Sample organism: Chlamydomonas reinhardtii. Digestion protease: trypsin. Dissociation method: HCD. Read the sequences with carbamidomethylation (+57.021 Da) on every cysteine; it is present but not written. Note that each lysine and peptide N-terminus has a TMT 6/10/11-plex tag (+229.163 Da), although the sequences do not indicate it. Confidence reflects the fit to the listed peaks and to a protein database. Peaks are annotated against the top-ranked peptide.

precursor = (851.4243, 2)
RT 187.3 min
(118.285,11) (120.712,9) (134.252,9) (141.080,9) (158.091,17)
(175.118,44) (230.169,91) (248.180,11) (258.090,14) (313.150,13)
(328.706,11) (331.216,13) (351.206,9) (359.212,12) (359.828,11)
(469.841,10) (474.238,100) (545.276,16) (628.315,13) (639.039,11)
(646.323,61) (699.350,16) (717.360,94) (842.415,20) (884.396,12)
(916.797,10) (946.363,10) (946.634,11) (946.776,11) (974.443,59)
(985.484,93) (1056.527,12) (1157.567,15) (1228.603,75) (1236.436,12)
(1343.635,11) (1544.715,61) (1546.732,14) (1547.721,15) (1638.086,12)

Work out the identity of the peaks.
474.238 = b2; 717.360 = b5; 985.484 = y9; 230.169 = cleaved tag; 1228.603 = y12; 646.323 = b4; 974.443 = b7; 175.118 = y1; 842.415 = prec-H2O++; 158.091 = y1-NH3; 545.276 = b3; 699.350 = b5-H2O; 1157.567 = y11; 258.090 = int(PC); 628.315 = b4-H2O; 331.216 = a1; 313.150 = int(PSQ); 1056.527 = y10; 359.212 = b1; 1343.635 = y13

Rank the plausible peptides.
EDATAPCPSQLGAR, 99%